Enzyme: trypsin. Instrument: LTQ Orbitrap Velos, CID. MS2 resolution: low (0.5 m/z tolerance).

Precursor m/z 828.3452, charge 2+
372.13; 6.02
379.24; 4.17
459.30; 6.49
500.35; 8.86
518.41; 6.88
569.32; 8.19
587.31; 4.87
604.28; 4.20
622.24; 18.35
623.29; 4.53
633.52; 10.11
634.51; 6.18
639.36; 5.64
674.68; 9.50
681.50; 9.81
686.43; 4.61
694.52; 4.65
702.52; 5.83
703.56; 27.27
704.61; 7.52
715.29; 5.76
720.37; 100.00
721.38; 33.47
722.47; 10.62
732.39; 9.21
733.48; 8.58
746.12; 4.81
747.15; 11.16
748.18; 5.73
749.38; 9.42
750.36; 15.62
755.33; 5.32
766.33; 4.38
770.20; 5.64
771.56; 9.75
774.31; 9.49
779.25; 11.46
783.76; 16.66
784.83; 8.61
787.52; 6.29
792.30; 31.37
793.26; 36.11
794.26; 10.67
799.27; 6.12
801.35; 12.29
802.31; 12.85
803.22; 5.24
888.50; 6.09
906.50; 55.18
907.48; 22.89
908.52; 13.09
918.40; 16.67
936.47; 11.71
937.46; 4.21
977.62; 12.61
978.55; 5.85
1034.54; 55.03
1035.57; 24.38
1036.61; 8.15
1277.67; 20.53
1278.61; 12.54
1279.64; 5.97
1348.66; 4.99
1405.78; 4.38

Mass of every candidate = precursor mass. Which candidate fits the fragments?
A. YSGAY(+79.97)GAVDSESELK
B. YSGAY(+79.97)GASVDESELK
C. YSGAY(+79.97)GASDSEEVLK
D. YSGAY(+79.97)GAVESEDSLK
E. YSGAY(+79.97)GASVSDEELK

The answer is E, YSGAY(+79.97)GASVSDEELK. b and y ions matched to peaks: 13 for A, 15 for B, 14 for C, 14 for D and 17 for E.

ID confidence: 0.99
Identified fragments: {"b_4": 379.24, "y_4-H2O": 500.35, "y_4": 518.41, "b_5-H2O": 604.28, "b_5": 622.24, "b_5 13C": 623.29, "y_5": 633.52, "y_11++": 639.36, "y_13-H2O++": 694.52, "y_6-H2O": 702.52, "y_13++": 703.56, "y_6": 720.37, "y_6 13C": 721.38, "b_7-H2O": 732.39, "y_14++": 747.15, "b_7": 750.36, "y_8-H2O": 888.50, "y_8": 906.50, "y_8 13C": 907.48, "b_9-H2O": 918.40, "b_9": 936.47, "b_9 13C": 937.46, "y_9": 977.62, "y_9 13C": 978.55, "y_10": 1034.54, "y_10 13C": 1035.57, "y_11": 1277.67, "y_11 13C": 1278.61, "y_12": 1348.66, "y_13": 1405.78}